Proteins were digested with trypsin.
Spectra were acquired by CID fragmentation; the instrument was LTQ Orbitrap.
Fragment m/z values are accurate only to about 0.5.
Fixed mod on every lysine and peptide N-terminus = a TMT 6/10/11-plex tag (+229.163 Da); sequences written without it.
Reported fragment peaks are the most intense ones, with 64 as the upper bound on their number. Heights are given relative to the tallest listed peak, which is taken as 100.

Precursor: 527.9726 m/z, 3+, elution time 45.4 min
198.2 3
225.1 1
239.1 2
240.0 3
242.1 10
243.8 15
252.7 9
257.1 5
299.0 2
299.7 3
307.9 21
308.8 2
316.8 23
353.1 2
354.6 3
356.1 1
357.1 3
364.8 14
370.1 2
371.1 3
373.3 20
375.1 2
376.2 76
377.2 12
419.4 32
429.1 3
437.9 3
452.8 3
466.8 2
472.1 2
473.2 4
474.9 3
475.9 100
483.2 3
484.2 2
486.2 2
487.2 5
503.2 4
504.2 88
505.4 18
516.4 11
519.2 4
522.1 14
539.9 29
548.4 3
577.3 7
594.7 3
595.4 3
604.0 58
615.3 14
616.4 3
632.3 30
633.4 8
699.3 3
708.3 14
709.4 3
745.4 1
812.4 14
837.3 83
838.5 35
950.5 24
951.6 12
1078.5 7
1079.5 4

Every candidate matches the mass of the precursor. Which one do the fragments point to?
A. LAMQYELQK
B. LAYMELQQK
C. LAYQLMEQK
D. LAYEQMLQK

B

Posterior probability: 99%
Annotation:
b6++: 475.9
y2+: 504.2
b5+: 837.3
y1+: 376.2
b8++: 604.0
b5+ isotope: 838.5
b5++: 419.4
y3+: 632.3
b7++: 539.9
b6+: 950.5
y3++: 316.8
y4++: 373.3
y2+ isotope: 505.4
precursor-H2O+++: 522.1
y3-NH3+: 615.3
b4+: 708.3
b6+ isotope: 951.6
y1+ isotope: 377.2
y2++: 252.7
y3+ isotope: 633.4
b3+: 577.3
b7+: 1078.5
y2-NH3+: 487.2
b7+ isotope: 1079.5
y6++: 503.2
b4+ isotope: 709.4
b4++: 354.6
y3-NH3+ isotope: 616.4
b6-H2O++: 466.8
y4+: 745.4